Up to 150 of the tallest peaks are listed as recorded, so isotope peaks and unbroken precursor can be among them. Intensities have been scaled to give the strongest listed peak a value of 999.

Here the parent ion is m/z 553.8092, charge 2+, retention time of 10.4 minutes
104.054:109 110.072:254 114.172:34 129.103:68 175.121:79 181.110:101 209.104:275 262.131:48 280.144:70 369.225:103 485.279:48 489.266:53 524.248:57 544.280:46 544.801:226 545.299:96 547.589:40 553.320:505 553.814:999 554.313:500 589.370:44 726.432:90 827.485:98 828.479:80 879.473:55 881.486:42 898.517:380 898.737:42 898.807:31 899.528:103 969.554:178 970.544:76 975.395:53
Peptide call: HAATHSLLTR
Estimated confidence: high, 99%
Formula: C47H79N17O14
Monoisotopic mass: 1105.5992 Da
Precursor mass error: +4.2 ppm
Explained intensity: 73%
Fragment annotation: 175.121 y1 | 589.370 y5 | 726.432 y6 | 827.485 y7 | 898.517 y8 | 969.554 y9 | 485.279 y9^2 | 209.104 b2 | 280.144 b3 | 881.486 y8-NH3 | 262.131 b3-H2O | 181.110 a2 | 544.801 precursor-H2O^2 | 553.814 precursor^2 | 110.072 immonium H | 545.299 precursor-H2O^2 M+1 | 554.313 precursor^2 M+1 | 899.528 y8 M+1

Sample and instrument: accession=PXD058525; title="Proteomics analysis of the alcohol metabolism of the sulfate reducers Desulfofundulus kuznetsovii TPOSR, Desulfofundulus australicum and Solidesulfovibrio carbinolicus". Label-free proteomics of sulfate-reducing bacteria grown on different alcohols as electron donors, with lactate as a non-alcohol control, to identify the alcohol dehydrogenases and aldehyde oxidoreductases used. Desulfofundulus kuznetsovii TPOSR was grown on methanol, ethanol, propanediols, butanol, pentanol and heptanol, with and without cobalt and vitamin B12. Desulfofundulus australicum and Solidesulfovibrio carbinolicus were grown on methanol, ethanol and lactate, in biological triplicates. The sample: material: cells; genotype: wild type; treatment: electron donor: methanol; dose: 20 mM; medium: sulfate basal medium with cobalt and vitamin B12; time: mid-exponential phase. Enzyme used for proteolysis: trypsin. Spectra were acquired by HCD fragmentation; the instrument was Orbitrap Exploris 480.